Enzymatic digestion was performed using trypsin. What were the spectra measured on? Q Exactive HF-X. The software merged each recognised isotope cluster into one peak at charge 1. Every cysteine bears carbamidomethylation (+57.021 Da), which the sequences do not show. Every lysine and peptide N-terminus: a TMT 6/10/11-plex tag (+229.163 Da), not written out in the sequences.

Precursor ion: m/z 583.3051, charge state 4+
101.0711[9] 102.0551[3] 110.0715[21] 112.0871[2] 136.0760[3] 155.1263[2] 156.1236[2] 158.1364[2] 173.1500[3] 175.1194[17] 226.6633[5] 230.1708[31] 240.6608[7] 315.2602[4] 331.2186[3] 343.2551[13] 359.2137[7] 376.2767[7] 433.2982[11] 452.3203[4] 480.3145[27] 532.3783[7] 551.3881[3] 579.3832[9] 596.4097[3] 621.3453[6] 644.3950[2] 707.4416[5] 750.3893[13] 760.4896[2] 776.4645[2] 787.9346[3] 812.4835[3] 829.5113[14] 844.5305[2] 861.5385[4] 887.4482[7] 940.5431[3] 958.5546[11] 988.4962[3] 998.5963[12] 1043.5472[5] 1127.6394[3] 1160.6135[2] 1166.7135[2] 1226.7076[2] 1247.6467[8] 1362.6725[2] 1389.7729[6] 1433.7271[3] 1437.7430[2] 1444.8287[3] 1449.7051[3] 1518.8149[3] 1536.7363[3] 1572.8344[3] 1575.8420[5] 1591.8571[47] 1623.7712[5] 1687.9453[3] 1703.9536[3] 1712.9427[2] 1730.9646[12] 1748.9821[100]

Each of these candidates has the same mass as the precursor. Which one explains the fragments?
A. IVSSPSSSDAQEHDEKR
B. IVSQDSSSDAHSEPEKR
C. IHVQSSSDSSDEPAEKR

Candidate C, IHVQSSSDSSDEPAEKR.

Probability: 99%
Peaks accounted for: [(175.1194, "y(1)"), (532.3783, "y(2)"), (829.5113, "y(5)"), (958.5546, "y(6)"), (1160.6135, "y(8)"), (1247.6467, "y(9)"), (1362.6725, "y(10)"), (1449.7051, "y(11)"), (1536.7363, "y(12)"), (1623.7712, "y(13)"), (343.2551, "b(1)"), (480.3145, "b(2)"), (240.6608, "b(2)²⁺"), (579.3832, "b(3)"), (707.4416, "b(4)"), (644.3950, "y(3)-NH3"), (812.4835, "y(5)-NH3"), (940.5431, "y(6)-H2O"), (776.4645, "b(5)-H2O"), (315.2602, "a(1)"), (452.3203, "a(2)"), (551.3881, "a(3)"), (101.0711, "imm(Q)"), (102.0551, "imm(E)"), (110.0715, "imm(H)"), (112.0871, "imm(R-NH3)"), (230.1708, "intact tag")]